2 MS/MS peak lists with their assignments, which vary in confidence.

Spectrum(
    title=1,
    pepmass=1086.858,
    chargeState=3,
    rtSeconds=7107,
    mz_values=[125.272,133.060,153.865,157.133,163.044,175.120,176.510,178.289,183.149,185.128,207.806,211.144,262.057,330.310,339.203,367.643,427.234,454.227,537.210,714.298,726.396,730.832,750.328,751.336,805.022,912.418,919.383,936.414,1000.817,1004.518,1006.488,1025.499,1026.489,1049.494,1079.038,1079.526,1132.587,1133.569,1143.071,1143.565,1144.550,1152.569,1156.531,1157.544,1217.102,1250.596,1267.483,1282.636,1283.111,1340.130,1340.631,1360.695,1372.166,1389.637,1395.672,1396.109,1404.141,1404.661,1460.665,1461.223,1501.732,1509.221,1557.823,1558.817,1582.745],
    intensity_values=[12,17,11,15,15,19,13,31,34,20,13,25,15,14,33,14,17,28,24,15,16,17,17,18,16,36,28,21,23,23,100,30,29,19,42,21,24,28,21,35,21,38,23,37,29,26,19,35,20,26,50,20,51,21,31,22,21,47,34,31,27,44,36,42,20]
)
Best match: AGIPLQDMEFWQ[+0.9840]FHPTGVAGAGVLLTEGC[+57.0215]R
Estimated confidence: tentative, 40%
Explained peaks: y1 175.12, y9 1004.52, y11 1132.59, y16 1557.82, y20^2+ 1079.04, y21^2+ 1152.57, y22^2+ 1217.10, y24^2+ 1340.13, y25^2+ 1404.14, y26^2+ 1460.67, y27^2+ 1509.22, y27^3+ 1006.49, b4 339.20, b22^2+ 1156.53, y21-H2O^2+ 1143.57, b26-H2O^2+ 1360.70, internal-PLQD 454.23, y24^2+ 13C 1340.63, y16 13C 1558.82

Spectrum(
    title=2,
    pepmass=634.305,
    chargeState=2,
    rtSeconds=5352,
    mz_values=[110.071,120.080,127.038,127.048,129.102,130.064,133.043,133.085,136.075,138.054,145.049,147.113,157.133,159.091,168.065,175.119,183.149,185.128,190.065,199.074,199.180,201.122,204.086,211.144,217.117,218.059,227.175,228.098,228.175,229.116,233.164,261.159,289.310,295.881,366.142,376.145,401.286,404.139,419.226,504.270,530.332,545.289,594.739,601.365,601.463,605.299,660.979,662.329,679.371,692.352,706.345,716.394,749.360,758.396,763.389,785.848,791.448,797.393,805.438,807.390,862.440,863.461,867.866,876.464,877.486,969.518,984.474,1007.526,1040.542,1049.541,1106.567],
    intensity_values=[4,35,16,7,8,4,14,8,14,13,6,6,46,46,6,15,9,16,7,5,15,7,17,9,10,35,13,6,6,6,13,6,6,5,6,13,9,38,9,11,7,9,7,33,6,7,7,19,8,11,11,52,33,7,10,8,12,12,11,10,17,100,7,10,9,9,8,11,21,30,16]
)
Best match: C[+57.0215]GWFDAEILR via the M+1 peak
Estimated confidence: confident, 99%
Monoisotopic mass: 1265.5863 Da
Explained peaks: y1 175.12, y3 401.29, y4 530.33, y5 601.37, y6 716.39, y7 863.46, y8 1049.54, y9 1106.57, b2 218.06, b3 404.14, a1 133.04, a2 190.07, a3 376.15, internal-IL-CO 199.18, internal-IL 227.18, immonium F 120.08, immonium W 159.09

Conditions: The protein sample was treated with trypsin for digestion. Instrument = LTQ Orbitrap; fragmentation = HCD.